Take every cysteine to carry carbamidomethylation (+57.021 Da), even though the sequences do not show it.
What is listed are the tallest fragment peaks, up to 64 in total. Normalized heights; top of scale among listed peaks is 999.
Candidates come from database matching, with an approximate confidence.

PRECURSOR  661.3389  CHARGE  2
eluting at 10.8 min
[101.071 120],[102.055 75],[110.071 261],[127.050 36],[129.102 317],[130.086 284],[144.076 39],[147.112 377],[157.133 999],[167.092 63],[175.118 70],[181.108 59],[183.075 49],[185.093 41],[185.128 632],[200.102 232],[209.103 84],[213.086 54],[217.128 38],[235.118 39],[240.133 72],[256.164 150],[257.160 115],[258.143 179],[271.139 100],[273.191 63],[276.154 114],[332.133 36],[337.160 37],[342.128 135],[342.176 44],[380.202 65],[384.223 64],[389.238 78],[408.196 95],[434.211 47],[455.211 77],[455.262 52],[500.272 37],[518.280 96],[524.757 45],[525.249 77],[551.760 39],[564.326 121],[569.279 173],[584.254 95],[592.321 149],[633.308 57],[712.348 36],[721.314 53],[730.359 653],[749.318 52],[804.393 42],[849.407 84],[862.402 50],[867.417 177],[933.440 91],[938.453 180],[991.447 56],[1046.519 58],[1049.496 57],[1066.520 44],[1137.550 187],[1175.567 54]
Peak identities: a2+ = 157.13, y6+ = 730.36, b2+ = 185.13, y1+ = 147.11, y1-H2O+ = 129.10, y1-NH3+ = 130.09, Imm-H = 110.07, internal-AQ = 200.10, y10+ = 1137.55, y8+ = 938.45, y2-H2O+ = 258.14, y7+ = 867.42, y10++ = 569.28, b3+ = 256.16, b6+ = 592.32, internal-PDE = 342.13, a6+ = 564.33, Imm-Q = 101.07, y2+ = 276.15, internal-AQA = 271.14, y4+ = 518.28, internal-PDELE = 584.25, internal-AQAH = 408.20, b9+ = 933.44, internal-AH = 209.10, y7-H2O+ = 849.41, y3+ = 389.24, internal-PDEL = 455.21, y9-NH3++ = 525.25, Imm-E = 102.06, b4+ = 384.22, internal-AH-CO = 181.11, b10+ = 1046.52, y9-NH3+ = 1049.50, y5+ = 633.31, b11+ = 1175.57, internal-PD = 213.09, b5+ = 455.26, y7++ = 434.21, y9-H2O++ = 524.76, y9+ = 1066.52, b8+ = 804.39, internal-PD-CO = 185.09, internal-HP = 235.12, internal-QAH = 337.16, y4-H2O+ = 500.27, y6-H2O+ = 712.35
Potential peptides:
  AIAQAHPDELEK (firm)
Modifications: none
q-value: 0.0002
Observed mass: 1320.663 Da
Residues whose order the peaks leave open: A1-I2

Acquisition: Enzymatic digestion was performed using trypsin. Peptides were fragmented with HCD and the spectra were recorded on Q Exactive HF.